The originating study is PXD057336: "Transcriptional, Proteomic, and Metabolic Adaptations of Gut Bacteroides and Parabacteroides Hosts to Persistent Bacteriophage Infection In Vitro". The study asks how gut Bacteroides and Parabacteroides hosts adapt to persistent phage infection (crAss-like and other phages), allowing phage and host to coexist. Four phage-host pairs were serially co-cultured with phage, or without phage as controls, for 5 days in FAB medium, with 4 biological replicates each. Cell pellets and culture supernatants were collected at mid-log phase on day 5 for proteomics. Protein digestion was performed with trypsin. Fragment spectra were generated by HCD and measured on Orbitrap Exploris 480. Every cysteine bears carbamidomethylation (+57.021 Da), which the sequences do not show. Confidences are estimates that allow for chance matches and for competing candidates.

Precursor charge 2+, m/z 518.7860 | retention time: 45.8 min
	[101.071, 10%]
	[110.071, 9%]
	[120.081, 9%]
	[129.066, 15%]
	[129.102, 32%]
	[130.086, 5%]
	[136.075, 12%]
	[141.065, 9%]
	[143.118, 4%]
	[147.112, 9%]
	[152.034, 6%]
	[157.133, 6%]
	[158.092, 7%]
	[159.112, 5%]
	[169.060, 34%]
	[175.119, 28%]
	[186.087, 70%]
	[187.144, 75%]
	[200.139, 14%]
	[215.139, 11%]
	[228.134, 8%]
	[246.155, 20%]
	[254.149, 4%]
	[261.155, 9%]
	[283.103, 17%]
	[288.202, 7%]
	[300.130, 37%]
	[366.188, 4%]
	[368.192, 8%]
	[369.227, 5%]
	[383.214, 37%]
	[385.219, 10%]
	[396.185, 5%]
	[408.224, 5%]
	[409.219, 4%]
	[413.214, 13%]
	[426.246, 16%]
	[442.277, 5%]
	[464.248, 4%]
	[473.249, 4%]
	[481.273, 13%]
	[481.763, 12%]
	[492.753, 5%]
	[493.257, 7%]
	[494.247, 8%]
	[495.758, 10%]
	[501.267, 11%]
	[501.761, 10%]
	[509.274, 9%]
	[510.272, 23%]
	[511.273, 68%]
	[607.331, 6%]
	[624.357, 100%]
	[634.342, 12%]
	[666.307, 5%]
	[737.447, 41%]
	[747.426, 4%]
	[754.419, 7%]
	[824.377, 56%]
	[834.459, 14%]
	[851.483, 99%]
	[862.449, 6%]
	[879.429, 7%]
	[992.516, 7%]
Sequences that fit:
1) GQNLLQHAR | almost certain, 99%
Mods: none
Molecular formula: C43H73N17O13
Monoisotopic mass: 1035.5574 Da
Matched intensity: 64%
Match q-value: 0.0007
Annotation:
- y(1), 175.119
- y(2), 246.155
- y(3), 383.214
- y(4), 511.273
- y(5), 624.357
- y(6), 737.447
- y(6)++, 369.227
- y(7), 851.483
- y(7)++, 426.246
- b(2), 186.087
- b(3), 300.130
- b(4), 413.214
- b(8), 862.449
- y(3)-NH3, 366.188
- y(4)-NH3, 494.247
- y(5)-NH3, 607.331
- y(7)-NH3, 834.459
- y(8)-NH3++, 481.763
- b(2)-NH3, 169.060
- b(3)-NH3, 283.103
- b(4)-NH3, 396.185
- b(5)-NH3, 509.274
- a(2), 158.092
- a(4), 385.219
- precursor-NH3++, 510.272
- int. NL-CO, 200.139
- int. NL, 228.134
- imm. Q, 101.071
- imm. H, 110.071